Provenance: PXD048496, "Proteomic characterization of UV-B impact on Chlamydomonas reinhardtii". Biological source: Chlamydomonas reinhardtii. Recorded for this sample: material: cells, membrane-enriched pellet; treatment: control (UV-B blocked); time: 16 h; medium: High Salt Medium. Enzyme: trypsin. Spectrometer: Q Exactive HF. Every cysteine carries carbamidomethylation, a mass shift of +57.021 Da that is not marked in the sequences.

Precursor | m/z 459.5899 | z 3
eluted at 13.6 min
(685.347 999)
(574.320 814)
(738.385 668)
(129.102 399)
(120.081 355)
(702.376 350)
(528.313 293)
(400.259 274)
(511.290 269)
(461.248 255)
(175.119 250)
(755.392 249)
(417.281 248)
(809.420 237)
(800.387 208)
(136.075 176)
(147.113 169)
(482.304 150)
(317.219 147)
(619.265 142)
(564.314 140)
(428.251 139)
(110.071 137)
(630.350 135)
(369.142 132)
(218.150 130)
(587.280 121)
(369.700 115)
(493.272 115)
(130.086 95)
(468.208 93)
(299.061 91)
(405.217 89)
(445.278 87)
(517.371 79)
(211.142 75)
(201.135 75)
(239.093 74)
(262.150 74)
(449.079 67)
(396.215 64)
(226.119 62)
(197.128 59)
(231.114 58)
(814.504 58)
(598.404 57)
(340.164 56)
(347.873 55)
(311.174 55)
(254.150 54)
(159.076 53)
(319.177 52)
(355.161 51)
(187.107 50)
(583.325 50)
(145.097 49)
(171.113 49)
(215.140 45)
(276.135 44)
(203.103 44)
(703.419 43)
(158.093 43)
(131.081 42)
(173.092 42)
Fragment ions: 147.113 -> y1, 218.150 -> y2, 317.219 -> y3, 445.278 -> y4, 574.320 -> y5, 702.376 -> y6, 400.259 -> b4, 528.313 -> b5, 129.102 -> y1-H2O, 130.086 -> y1-NH3, 428.251 -> y4-NH3, 685.347 -> y6-NH3, 511.290 -> b5-NH3, 131.081 -> int SA-CO, 159.076 -> int SA, 171.113 -> int VA, 276.135 -> int QF, 120.081 -> Imm-F
Possible peptides:
1. KLSAQFQEQVAK 99%
PTMs: none
Chemical formula: C61H101N17O19
Calculated monoisotopic mass: 1375.7460 Da
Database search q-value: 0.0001
Protein match: Proton pump-interactor 1 (CHLRE_03g194350v5, A0A2K3DYI3)
Taxon: Chlamydomonas reinhardtii
Precursor neutral mass: 1375.748 Da
Residues whose order the peaks leave open: K1-A4